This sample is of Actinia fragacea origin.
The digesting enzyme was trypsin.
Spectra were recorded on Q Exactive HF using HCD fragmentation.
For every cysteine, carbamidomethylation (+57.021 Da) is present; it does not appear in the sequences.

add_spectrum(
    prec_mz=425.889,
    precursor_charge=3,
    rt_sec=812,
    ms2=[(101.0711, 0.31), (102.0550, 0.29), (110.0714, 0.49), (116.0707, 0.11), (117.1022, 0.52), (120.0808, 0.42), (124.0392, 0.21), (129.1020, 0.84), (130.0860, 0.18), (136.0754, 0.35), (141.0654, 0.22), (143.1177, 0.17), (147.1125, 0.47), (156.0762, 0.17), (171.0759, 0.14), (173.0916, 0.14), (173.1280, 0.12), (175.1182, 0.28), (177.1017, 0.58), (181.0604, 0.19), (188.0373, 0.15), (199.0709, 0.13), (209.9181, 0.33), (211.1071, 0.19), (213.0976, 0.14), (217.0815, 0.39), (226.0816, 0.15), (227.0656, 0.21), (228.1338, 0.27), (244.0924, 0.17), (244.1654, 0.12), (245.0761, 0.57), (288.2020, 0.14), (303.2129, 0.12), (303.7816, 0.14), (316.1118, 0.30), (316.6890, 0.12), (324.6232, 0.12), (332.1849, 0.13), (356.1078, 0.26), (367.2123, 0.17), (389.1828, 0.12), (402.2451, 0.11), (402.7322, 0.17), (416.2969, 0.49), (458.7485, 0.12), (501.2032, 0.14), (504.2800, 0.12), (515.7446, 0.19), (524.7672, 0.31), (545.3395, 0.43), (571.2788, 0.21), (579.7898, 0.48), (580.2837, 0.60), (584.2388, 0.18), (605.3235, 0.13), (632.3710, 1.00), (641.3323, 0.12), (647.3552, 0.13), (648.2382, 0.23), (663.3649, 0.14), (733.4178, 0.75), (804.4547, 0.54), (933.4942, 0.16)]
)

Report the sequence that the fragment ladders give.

The precursor ion (m/z 425.889, charge 3+) has a neutral mass of 1274.645 Da.

The y ions, taken from the C-terminus, build up from water plus a proton (19.018):
y1 147.1125: +128.0947 = K
y2 303.2129: +156.1004 = R
y3 416.2969: +113.0840 = L/I
y4 545.3395: +129.0426 = E
y5 632.3710: +87.0315 = S
y6 733.4178: +101.0468 = T
y7 804.4547: +71.0369 = A
y8 933.4942: +129.0395 = E
Subtracting the last y ion from MH+: 342.16 = an unassigned stretch

That gives <342.16>EATSELRK; these steps do not settle the rest. Read L as L or I.

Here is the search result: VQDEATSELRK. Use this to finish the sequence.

VQD weighs 342.154, for the gap of 342.16.
Whole peptide: calculated 1274.647 Da, measured 1274.645.

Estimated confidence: confident, 99%
Interpreted peaks: 101.0711 immonium Q; 102.0550 immonium E; 129.1020 y1-H2O; 130.0860 y1-NH3; 147.1125 y1; 211.1071 b2-NH3; 228.1338 b2; 303.2129 y2; 316.1118 internal DEA; 316.6890 y5 2+; 367.2123 y6 2+; 402.7322 y7 2+; 416.2969 y3; 524.7672 y9 2+; 545.3395 y4; 579.7898 y10-H2O 2+; 580.2837 y10-NH3 2+; 632.3710 y5; 733.4178 y6; 804.4547 y7; 933.4942 y8